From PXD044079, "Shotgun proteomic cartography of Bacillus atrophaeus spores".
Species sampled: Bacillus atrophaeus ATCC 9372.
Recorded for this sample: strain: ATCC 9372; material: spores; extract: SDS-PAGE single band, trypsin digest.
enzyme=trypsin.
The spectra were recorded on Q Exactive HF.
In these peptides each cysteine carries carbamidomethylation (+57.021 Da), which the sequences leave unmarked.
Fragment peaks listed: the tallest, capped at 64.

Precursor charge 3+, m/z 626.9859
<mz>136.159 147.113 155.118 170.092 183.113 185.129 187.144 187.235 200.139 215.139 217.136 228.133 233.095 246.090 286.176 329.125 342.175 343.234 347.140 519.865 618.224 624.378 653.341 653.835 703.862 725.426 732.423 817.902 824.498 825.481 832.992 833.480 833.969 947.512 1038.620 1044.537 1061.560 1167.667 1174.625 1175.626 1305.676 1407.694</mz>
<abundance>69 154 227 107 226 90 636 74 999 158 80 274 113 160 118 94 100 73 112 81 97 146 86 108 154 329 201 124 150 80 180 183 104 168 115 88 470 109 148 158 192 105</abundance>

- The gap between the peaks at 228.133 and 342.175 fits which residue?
  The gap comes to 114.042. The residue that fits is asparagine (N), residue mass 114.043.

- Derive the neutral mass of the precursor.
  1877.936 Da; that is (m/z − 1.00728) times 3.

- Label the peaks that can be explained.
  147.113 is y1, 732.423 is y6, 833.480 is y7, 947.512 is y8, 1061.560 is y9, 1174.625 is y10, 1305.676 is y11, 653.341 is y11++, 703.862 is y12++, 228.133 is b2, 342.175 is b3, 1044.537 is y9-NH3, 817.902 is y14-NH3++, 200.139 is a2, 233.095 is internal MT, 246.090 is internal NM, 1175.626 is y10 M+1

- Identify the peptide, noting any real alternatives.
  {"NINMTMINNTNTELKK": "99%"}

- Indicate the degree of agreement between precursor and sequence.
  Error in ppm: +1.0 (calculated m/z 626.9852).

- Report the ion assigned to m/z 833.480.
  m/z 833.480 is identified as y7, representing the last 7 residues (TNTELKK), charge 1+.

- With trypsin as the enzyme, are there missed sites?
  Number missed: 1, directly after K15.

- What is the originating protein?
  Oligopeptide ABC transporter (Binding lipoprotein) (BATR1942_03350, A0ABM5LUU7), residues 247 to 262.